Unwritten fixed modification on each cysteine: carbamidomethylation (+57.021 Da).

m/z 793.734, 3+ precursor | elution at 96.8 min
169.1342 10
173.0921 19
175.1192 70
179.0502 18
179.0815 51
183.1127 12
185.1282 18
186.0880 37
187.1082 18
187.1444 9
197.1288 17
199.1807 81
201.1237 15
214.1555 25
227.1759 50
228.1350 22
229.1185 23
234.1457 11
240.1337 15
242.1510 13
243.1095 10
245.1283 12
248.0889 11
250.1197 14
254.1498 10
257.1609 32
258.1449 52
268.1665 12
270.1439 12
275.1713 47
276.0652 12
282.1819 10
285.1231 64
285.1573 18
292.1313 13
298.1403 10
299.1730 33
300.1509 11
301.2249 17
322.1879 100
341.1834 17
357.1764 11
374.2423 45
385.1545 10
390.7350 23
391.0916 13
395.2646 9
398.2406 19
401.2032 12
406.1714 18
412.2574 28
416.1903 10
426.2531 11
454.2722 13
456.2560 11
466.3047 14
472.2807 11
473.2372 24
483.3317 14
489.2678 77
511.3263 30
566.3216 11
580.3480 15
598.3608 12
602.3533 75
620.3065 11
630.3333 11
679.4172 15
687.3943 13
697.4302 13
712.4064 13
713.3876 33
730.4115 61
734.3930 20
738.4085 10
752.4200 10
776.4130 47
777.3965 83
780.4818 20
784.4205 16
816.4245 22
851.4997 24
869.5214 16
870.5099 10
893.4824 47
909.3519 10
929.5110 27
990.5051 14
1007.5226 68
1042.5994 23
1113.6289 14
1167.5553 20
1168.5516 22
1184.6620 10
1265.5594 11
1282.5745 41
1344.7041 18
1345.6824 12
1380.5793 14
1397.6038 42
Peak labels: y(2)+ (275.1713), y(3)+ (374.2423), y(4)+ (489.2678), y(5)+ (602.3533), y(6)+ (730.4115), y(7)+ (893.4824), y(8)+ (1007.5226), y(9)+ (1167.5553), y(10)+ (1282.5745), y(11)+ (1397.6038), b(2)+ (227.1759), b(4)+ (412.2574), b(5)+ (511.3263), b(6)+ (598.3608), b(7)+ (697.4302), b(9)+ (869.5214), y(2)-H2O+ (257.1609), y(2)-NH3+ (258.1449), y(6)-H2O+ (712.4064), y(6)-NH3+ (713.3876), y(8)-NH3+ (990.5051), y(10)-NH3+ (1265.5594), y(11)-NH3+ (1380.5793), b(6)-H2O+ (580.3480), b(7)-H2O+ (679.4172), b(9)-H2O+ (851.4997), a(2)+ (199.1807), a(5)+ (483.3317), internal-GQV (285.1573), internal-LGQ (299.1730), internal-QLD (357.1764), internal-DN[Deamidated]C (391.0916), internal-LGQV (398.2406), internal-TALD (401.2032), internal-NYQ (406.1714), y(9)+ isotope (1168.5516)
Suggested sequence: LLGQVSVTALDN[Deamidated]CNYQLDVQK
Chance of being right: 98%
Alternative assignments: none found
Chemical formula: C102H167N27O36S
Calculated monoisotopic mass: 2378.1788 Da
Bonds covered: 16 of 20
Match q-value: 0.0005
Neutral mass: 2378.180 Da

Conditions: Material from Bombyx mori was analysed. Conditions of this sample: material: whole animal; time: egg, freshly laid (white); stage: egg. Cleaved with trypsin. Which instrument and fragmentation? Orbitrap Exploris 480 and HCD.